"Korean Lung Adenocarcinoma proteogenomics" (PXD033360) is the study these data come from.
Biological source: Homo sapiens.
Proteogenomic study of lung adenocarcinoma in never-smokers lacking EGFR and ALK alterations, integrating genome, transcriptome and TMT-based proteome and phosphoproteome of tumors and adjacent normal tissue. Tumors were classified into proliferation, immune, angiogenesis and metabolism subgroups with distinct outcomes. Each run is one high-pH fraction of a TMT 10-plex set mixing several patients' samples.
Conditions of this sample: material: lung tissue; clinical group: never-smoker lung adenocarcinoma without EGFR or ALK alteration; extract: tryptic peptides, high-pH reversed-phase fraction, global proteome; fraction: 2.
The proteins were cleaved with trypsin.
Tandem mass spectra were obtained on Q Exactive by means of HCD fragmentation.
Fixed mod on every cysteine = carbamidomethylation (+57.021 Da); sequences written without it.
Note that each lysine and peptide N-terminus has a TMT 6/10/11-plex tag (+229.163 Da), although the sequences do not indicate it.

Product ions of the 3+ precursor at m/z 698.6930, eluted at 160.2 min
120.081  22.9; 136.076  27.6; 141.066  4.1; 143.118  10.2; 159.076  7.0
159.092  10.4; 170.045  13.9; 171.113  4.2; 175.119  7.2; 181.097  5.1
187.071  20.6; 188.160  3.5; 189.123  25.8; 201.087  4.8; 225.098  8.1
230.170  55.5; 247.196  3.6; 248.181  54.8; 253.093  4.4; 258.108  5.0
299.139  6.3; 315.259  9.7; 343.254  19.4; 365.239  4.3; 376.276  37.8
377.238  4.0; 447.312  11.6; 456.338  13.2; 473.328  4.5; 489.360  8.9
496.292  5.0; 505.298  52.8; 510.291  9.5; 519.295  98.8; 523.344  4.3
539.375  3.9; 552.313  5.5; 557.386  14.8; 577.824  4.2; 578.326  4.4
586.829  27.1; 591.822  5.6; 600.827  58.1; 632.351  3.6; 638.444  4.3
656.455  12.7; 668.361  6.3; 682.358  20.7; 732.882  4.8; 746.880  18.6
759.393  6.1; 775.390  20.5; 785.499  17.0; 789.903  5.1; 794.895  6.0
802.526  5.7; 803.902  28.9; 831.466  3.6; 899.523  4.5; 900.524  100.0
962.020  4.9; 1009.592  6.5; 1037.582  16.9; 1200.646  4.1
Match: ILTVEDHYYEGGIGEAV - 99%
Modifications: only the fixed ones | Monoisotopic mass: 2093.0520 Da | Precursor mass error: +2.5 ppm | Bond coverage: 13 of 16 | Source protein: Transketolase (TKT, P29401) | Protein's organism: Homo sapiens | Specificity: one end was not made by the enzyme | Residues the ladder does not order: I13-E15, A16-V17
Peak labels: 136.076 = immonium Y | 159.076 = int(EG-CO) | 171.113 = y2-H2O | 187.071 = int(EG) | 189.123 = y2 | 201.087 = int(EA) | 225.098 = int(DH-CO) | 230.170 = tag ion | 253.093 = int(DH) | 258.108 = int(GEA) | 315.259 = a1 | 343.254 = b1 | 456.338 = b2 | 510.291 = b7-H2O 2+ | 519.295 = b7 2+ | 539.375 = b3-H2O | 557.386 = b3 | 591.822 = b8-H2O 2+ | 600.827 = b8 2+ | 638.444 = b4-H2O | 656.455 = b4 | 682.358 = b9 2+ | 746.880 = b10 2+ | 775.390 = b11 2+ | 785.499 = b5 | 794.895 = b12-H2O 2+ | 803.902 = b12 2+ | 900.524 = b6 | 1009.592 = a7 | 1037.582 = b7 | 1200.646 = b8